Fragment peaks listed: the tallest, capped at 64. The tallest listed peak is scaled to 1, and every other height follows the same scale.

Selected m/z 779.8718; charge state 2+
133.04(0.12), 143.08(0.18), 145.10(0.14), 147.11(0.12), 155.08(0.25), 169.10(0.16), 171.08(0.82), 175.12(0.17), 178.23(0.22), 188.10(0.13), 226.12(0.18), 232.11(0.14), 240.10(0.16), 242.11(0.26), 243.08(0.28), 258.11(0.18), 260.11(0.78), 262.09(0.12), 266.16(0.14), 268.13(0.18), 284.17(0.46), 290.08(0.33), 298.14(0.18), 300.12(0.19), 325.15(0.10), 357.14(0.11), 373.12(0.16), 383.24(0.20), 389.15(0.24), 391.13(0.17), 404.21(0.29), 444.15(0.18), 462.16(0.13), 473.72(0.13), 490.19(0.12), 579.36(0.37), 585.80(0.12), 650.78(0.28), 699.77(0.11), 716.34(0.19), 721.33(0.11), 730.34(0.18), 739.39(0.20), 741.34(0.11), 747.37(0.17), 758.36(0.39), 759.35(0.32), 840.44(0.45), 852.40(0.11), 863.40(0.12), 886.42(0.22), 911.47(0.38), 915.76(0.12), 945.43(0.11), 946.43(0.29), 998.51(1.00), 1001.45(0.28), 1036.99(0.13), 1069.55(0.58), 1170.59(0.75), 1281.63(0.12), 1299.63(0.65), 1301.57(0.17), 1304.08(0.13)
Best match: VC[Carbamidomethyl]ETASATC[Carbamidomethyl]PVVHK
Probability: 99%
Modified residues: carbamidomethylation on C2 and carbamidomethylation on C9 | Precursor mass error: +0.7 ppm | Share of listed intensity explained: 51% | Cleavages seen: 12 of 13 | From protein: Collagen alpha-1(XIV) chain (COL14A1, Q05707) | Protein's organism: Homo sapiens | Observed mass: 1557.729 Da | Cleavage: one end was not made by the enzyme
Annotation:
| m/z | ion |
|---|---|
| 133.04 | imm C(cam) |
| 147.11 | y1 |
| 232.11 | a2 |
| 260.11 | b2 |
| 262.09 | int. TC[Carbamidomethyl] |
| 266.16 | y2-18 |
| 284.17 | y2 |
| 290.08 | int. C[Carbamidomethyl]E |
| 373.12 | int. C[Carbamidomethyl]ET-18 |
| 383.24 | y3 |
| 389.15 | b3 |
| 391.13 | int. C[Carbamidomethyl]ET |
| 462.16 | int. C[Carbamidomethyl]ETA |
| 490.19 | b4 |
| 579.36 | y5 |
| 585.80 | y11^2 |
| 721.33 | y13-18^2 |
| 730.34 | y13^2 |
| 739.39 | y6 |
| 840.44 | y7 |
| 911.47 | y8 |
| 998.51 | y9 |
| 1069.55 | y10 |
| 1170.59 | y11 |
| 1281.63 | y12-18 |
| 1299.63 | y12 |

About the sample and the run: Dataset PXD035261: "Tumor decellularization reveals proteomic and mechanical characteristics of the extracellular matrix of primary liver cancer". This sample is of Homo sapiens origin. Digestion enzyme: trypsin. Which instrument and fragmentation? Orbitrap Fusion Lumos and HCD.